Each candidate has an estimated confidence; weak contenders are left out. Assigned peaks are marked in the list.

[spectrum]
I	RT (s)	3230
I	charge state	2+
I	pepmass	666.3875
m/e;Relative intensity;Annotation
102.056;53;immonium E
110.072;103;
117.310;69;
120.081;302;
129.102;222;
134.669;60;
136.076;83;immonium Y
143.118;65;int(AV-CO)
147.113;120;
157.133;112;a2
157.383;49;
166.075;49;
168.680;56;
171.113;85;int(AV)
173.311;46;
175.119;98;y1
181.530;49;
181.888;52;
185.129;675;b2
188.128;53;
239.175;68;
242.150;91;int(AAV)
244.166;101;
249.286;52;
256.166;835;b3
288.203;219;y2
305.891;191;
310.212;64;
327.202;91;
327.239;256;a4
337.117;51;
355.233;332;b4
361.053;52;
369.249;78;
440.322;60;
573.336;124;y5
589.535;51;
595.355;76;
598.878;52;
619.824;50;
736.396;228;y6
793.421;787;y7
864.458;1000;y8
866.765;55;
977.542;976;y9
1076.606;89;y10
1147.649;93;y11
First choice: LAAVLAGYGVELR, 0.99
Modifications: none; Intensity explained: 73%; Cleavages seen: 9 of 12; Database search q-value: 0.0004; Protein match: Receptor-type tyrosine-protein phosphatase-like N (PTPRN, Q16849); Position in protein: 338-350; Order taken from the database: L1-A2, G9-E11

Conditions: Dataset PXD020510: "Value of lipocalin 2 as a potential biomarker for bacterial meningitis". The analysed material came from Homo sapiens. The sample: material: cerebrospinal fluid. The digestion used trypsin. Measurements were performed with Q Exactive HF as the instrument.